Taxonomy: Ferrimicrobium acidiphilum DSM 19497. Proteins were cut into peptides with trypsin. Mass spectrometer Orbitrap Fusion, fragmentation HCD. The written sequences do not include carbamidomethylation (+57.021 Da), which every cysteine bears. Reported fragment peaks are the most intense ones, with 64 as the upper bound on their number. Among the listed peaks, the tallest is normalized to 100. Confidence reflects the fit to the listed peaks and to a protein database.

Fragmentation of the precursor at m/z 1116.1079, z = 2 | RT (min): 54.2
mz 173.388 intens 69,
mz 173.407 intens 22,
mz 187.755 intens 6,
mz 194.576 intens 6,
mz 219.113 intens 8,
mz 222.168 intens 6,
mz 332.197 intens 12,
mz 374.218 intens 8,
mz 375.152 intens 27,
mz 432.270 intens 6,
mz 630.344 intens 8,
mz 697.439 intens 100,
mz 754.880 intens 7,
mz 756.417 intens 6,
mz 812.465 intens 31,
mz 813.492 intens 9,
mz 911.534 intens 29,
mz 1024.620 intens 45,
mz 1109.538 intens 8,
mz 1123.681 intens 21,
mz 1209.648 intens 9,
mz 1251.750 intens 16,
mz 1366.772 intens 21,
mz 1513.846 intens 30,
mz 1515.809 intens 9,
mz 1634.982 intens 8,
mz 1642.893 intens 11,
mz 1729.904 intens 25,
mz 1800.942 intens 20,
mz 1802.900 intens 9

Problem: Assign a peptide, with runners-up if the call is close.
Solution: FAIVASEFN(deam)QVIVDPLLAGAR
Confidence in the match: good, 95%

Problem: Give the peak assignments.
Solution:
  697.439 y7+
  1024.620 y10+
  812.465 y8+
  1513.846 y14+
  911.534 y9+
  1729.904 y16+
  1366.772 y13+
  1123.681 y11+
  1800.942 y17+
  1251.750 y12+
  332.197 b3+
  1642.893 y15+
  219.113 b2+
  374.218 y4+